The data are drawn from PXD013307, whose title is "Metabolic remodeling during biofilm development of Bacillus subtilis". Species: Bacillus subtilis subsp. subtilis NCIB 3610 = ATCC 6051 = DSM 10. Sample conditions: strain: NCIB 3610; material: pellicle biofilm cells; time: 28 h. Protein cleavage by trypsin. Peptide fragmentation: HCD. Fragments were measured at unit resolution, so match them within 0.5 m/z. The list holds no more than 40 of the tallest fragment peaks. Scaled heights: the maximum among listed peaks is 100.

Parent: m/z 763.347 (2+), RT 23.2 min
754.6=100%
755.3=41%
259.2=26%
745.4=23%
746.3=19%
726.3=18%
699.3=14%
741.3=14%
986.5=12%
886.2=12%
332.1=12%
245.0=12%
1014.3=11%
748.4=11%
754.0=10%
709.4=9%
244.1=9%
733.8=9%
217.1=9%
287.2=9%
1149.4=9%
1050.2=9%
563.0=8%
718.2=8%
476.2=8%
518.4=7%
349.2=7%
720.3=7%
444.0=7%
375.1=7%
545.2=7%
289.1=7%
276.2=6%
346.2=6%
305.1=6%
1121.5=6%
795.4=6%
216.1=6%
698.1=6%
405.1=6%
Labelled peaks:
245.0: y2-NH3
276.2: a2
332.1: y3-NH3
405.1: b3
476.2: b4
545.2: b5-H2O
563.0: b5
698.1: a6
726.3: b6
754.0: precursor-H2O++
755.3: precursor-NH3++
886.2: b7
1014.3: b8
1050.2: y8
1121.5: y9
Ranked matches:
1. RFTASYC[Carbamidomethyl]QYSSR	99%
Modified residues: carbamidomethylation on C7
Theoretical neutral mass: 1524.6780 Da
Share of listed intensity explained: 33%
Cleavages seen: 6 of 11
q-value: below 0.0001
Protein match: scyllo-inositol 2-dehydrogenase (NADP(+)) IolU (iolU, O05265)
Location: 144-155
Measured neutral mass: 1524.679 Da
Stretches of unproven order: R1-T3, Y9-R12